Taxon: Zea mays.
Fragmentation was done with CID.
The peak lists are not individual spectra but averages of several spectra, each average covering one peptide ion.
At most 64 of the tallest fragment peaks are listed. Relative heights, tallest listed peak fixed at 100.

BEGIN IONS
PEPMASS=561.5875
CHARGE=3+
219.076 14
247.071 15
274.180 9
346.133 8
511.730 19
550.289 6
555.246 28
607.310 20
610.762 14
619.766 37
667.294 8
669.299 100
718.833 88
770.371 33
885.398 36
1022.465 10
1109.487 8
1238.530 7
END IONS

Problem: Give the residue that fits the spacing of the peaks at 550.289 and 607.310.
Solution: Observed difference: 57.021. Matching residue: glycine (G). Residue mass: 57.021.

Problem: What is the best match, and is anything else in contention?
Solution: DMVVESHDYGFEVR (0.99)

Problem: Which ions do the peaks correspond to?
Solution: 219.08 -> a2, 247.07 -> b2, 274.18 -> y2, 511.73 -> y8²⁺, 550.29 -> y4, 555.25 -> y9²⁺, 607.31 -> y5, 610.76 -> y10-H2O²⁺, 619.77 -> y10²⁺, 669.30 -> y11²⁺, 718.83 -> y12²⁺, 770.37 -> y6, 885.40 -> y7, 1109.49 -> y9, 1238.53 -> y10

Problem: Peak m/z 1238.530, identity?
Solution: The ion y10 gives the peak at m/z 1238.530; it corresponds to the last 10 residues (ESHDYGFEVR), charge 1+.

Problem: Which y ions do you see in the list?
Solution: y2, y4, y5, y6, y7, y8, y9, y10, y11 and y12.

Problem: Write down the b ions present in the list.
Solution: b2.